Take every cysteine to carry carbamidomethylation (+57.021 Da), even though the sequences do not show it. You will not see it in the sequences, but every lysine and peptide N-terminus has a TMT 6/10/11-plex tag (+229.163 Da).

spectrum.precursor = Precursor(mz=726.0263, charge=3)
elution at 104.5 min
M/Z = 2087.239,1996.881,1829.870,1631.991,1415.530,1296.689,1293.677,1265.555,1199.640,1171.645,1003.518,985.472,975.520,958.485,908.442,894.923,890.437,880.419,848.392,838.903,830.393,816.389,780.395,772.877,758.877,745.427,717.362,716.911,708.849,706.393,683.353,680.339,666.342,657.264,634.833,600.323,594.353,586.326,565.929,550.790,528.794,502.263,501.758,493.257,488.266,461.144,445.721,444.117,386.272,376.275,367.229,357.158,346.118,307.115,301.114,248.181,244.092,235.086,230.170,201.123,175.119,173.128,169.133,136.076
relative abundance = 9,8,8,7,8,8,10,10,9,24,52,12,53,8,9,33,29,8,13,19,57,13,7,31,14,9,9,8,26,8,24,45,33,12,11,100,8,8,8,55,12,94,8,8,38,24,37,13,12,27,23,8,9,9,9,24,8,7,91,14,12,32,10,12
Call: RQECSIPVCGQDQVTVA
Est. probability: 0.99
Competing matches: n/a
Mods: only the fixed ones; Molecular formula: C86[13C]4H151N26[15N]O31S2; Precursor error: -2.0 ppm; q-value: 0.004; Protein match: Prothrombin (F2, P00734); Protein positions: 178-194; Species: Homo sapiens; Precursor neutral mass: 2175.057 Da; Specificity: one end was not made by the enzyme; Order not fixed by the main ion series: Q2-S5, Q13-A17
Matched peaks:
173.128	internal-SI-CO
201.123	internal-SI
230.170	cleaved tag
244.092	internal-QD
301.114	internal-GQD
346.118	internal-CGQ
357.158	internal-PVC
386.272	b1
445.721	b5++
461.144	internal-CGQD
493.257	b6-H2O++
502.263	b6++
550.790	b7++
600.323	b8++
657.264	internal-PVCGQD
680.339	b9++
708.849	b10++
772.877	b11++
830.393	b12++
890.437	b5
975.520	a6
985.472	b15-H2O++
1003.518	b6
1171.645	a8
1199.640	b8

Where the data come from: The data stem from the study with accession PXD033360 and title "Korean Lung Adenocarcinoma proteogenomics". Organism of origin: Homo sapiens. The sample: material: lung tissue; clinical group: never-smoker lung adenocarcinoma without EGFR or ALK alteration; extract: tryptic peptides, high-pH reversed-phase fraction, global proteome; fraction: 12. Protein digestion was performed with trypsin. Recorded with HCD fragmentation (instrument: Q Exactive).